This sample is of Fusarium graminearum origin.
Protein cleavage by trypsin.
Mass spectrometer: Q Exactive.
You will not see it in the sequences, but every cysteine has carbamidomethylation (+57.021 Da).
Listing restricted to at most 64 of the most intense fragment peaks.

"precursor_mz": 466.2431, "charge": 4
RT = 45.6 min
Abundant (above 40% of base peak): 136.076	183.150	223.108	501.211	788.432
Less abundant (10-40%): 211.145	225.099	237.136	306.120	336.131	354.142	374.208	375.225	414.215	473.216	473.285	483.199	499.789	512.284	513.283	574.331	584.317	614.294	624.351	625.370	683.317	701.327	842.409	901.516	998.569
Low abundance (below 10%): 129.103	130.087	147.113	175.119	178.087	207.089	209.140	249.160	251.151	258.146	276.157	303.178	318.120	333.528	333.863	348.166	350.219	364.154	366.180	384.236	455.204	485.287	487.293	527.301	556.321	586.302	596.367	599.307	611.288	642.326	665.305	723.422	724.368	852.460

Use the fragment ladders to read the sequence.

The precursor ion (m/z 466.2431, charge 4+) has a neutral mass of 1860.943 Da.

y series read C-terminus first; origin at water plus a proton (19.018):
y1 147.113: +128.095 = K
y2 276.157: +129.044 = E
y3 375.225: +99.068 = V
y4 512.284: +137.059 = H
y5 625.370: +113.086 = L/I
y6 788.432: +163.062 = Y
y7 901.516: +113.084 = L/I
y8 998.569: +97.053 = P
Between the last y ion and the whole peptide (MH+): 863.38 = unidentified residues

b ions: N-terminus first, starting mass one proton (1.007):
b2 225.099: +224.092 = maybe H + S; order not shown
b3 354.142: +129.043 = E
b4 501.211: +147.069 = F
b5 614.294: +113.083 = L/I
b6 701.327: +87.033 = S

From b 701.327, y 998.569 and the neutral mass: 163.06 = Y

That gives [gap 224.092]EFLSYPLYLHVEK; these steps do not settle the rest. Mass does not tell L from I, so L stands for either.

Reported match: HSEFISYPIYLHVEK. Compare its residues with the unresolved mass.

HS weighs 224.091, for the gap of 224.092.
Calculated mass 1860.941 Da; observed 1860.943 Da.

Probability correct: 99%
Peak annotations:
mz,ion
147.113,y1
276.157,y2
375.225,y3
512.284,y4
625.370,y5
788.432,y6
901.516,y7
998.569,y8
499.789,y8++
333.528,y8+++
225.099,b2
354.142,b3
501.211,b4
614.294,b5
701.327,b6
129.103,y1-H2O
130.087,y1-NH3
258.146,y2-H2O
207.089,b2-H2O
336.131,b3-H2O
483.199,b4-H2O
683.317,b6-H2O
473.216,a4
586.302,a5
183.150,internal PI-CO
209.140,internal HV-CO
211.145,internal PI
237.136,internal HV
251.151,internal LH
348.166,internal HVE-H2O
350.219,internal LHV
364.154,internal SEF
366.180,internal HVE
374.208,internal YPI
414.215,internal YLH
487.293,internal PIYL
513.283,internal YLHV
527.301,internal IYLH
624.351,internal PIYLH
723.422,internal PIYLHV
136.076,Imm-Y
333.863,y8+++ isotope